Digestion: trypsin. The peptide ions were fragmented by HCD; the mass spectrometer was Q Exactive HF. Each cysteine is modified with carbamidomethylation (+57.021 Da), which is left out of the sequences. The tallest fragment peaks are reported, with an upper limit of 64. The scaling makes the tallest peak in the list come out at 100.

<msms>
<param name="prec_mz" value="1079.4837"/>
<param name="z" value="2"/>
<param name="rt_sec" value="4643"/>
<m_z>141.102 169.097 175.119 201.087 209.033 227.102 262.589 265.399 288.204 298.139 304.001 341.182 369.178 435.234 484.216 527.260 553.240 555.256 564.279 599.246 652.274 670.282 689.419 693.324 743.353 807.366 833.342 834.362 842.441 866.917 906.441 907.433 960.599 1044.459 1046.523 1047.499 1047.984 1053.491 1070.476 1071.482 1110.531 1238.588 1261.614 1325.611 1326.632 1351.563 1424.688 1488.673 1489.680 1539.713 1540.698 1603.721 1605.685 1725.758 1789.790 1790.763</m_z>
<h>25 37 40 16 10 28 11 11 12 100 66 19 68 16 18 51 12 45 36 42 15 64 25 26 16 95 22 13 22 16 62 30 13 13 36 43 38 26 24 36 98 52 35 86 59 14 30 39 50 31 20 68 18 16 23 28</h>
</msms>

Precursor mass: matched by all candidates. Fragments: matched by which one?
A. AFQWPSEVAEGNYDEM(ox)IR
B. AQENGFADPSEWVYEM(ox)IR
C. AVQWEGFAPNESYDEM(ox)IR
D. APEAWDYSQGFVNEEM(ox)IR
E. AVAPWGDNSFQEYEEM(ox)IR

Best fit: D
Matched b and y ions: 4 for A, 6 for B, 4 for C, 20 for D and 5 for E.

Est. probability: 99%
Peak assignments: a2 = 141.102 | b2 = 169.097 | y1 = 175.119 | internal EA = 201.087 | internal PE = 227.102 | y2 = 288.204 | b3 = 298.139 | a4 = 341.182 | b4 = 369.178 | y3 = 435.234 | internal PEAW = 484.216 | a5 = 527.260 | b5 = 555.256 | y4 = 564.279 | internal PEAWD = 599.246 | b6-H2O = 652.274 | b6 = 670.282 | y5 = 693.324 | y6 = 807.366 | b7 = 833.342 | y7-CH4SO = 842.441 | y7 = 906.441 | y9-CH4SO = 1046.523 | y8 = 1053.491 | p-H2O 2+ = 1070.476 | y9 = 1110.531 | y10 = 1238.588 | y11-CH4SO = 1261.614 | y11 = 1325.611 | y12-CH4SO = 1424.688 | y12 = 1488.673 | y12 iso1 = 1489.680 | y13-CH4SO = 1539.713 | y13 = 1603.721 | y14 = 1789.790